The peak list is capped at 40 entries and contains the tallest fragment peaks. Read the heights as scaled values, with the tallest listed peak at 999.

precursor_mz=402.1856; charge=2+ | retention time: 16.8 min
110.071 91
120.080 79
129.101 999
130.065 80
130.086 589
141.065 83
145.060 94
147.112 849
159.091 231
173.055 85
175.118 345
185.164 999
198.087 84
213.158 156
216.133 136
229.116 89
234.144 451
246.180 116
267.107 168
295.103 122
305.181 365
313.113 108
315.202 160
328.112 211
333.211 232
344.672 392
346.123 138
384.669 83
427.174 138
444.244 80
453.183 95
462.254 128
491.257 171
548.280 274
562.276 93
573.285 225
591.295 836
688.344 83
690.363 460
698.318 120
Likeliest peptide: DGT[Dehydrated]GWASK
Match confidence: fairly high, 85%
Alternatives: something else [very low, 15%]
Mods: dehydration on T3
Molecular formula: C35H50N10O12
Precursor mass error: -5.4 ppm
Bond coverage: 7 of 7
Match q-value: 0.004
Precursor neutral mass: 802.357 Da
Annotated peaks:
| m/z | ion |
|---|---|
| 147.112 | y1 |
| 234.144 | y2 |
| 305.181 | y3 |
| 491.257 | y4 |
| 548.280 | y5 |
| 688.344 | y7 |
| 344.672 | y7²⁺ |
| 173.055 | b2 |
| 313.113 | b4 |
| 129.101 | y1-H2O |
| 130.086 | y1-NH3 |
| 216.133 | y2-H2O |
| 295.103 | b4-H2O |
| 145.060 | a2 |
| 198.087 | internal-GT[Dehydrated]G |
| 159.091 | imm. W |

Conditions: Sample from Homo sapiens. Sample conditions: strain: A549; material: cell lysate immunoprecipitate; extract: anti-FLAG immunoprecipitation. The proteins underwent trypsin digestion. Acquisition details: instrument Orbitrap Exploris 480, fragmentation HCD.